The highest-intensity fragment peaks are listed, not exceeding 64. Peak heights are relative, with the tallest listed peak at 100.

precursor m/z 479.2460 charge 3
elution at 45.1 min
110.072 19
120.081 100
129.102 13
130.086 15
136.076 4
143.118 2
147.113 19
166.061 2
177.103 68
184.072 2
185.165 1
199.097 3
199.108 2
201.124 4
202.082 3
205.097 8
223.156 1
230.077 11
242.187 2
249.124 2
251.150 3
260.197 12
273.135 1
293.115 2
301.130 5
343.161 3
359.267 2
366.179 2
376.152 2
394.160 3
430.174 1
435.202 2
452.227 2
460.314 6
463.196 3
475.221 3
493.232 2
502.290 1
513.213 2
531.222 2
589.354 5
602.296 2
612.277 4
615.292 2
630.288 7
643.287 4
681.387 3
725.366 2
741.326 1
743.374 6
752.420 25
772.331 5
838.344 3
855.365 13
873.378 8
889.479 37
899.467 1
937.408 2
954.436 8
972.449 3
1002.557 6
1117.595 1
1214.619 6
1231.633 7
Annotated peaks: 147.113 (y1 +K), 260.197 (y2 +I), 359.267 (y3 +V), 460.314 (y4 +T), 589.354 (y5 +E), 752.420 (y6 +Y), 889.479 (y7 +H), 1002.557 (y8 +I), 1117.595 (y9 +D), 1231.633 (y10 +N), 205.097 (b2 +GF), 129.102 (y1-H2O), 130.086 (y1-NH3), 242.187 (y2-H2O), 301.130 (b3-H2O), 177.103 (a2), 201.124 (internal-TV), 202.082 (internal-ND-CO), 223.156 (internal-IH-CO), 230.077 (internal-ND), 251.150 (internal-IH), 293.115 (internal-YE), 343.161 (internal-NDI), 366.179 (internal-DIH), 376.152 (internal-YET-H2O), 394.160 (internal-YET), 430.174 (internal-HYE), 493.232 (internal-YETV), 531.222 (internal-HYET), 110.072 (immonium H), 120.081 (immonium F), 136.076 (immonium Y)
Best hit: GFNDIHYETVIK [99%]
Modifications: none
Elemental formula: C66H98N16O20
Theoretical neutral mass: 1434.7143 Da
Intensity explained: 78%
Bonds covered: 10 of 11
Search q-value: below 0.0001

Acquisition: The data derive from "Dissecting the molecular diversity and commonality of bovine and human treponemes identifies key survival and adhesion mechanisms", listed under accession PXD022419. Sample conditions: organism: Treponema phagedenis; material: cell pellet. Digestion of the proteins employed trypsin. What were the spectra measured on? Q Exactive.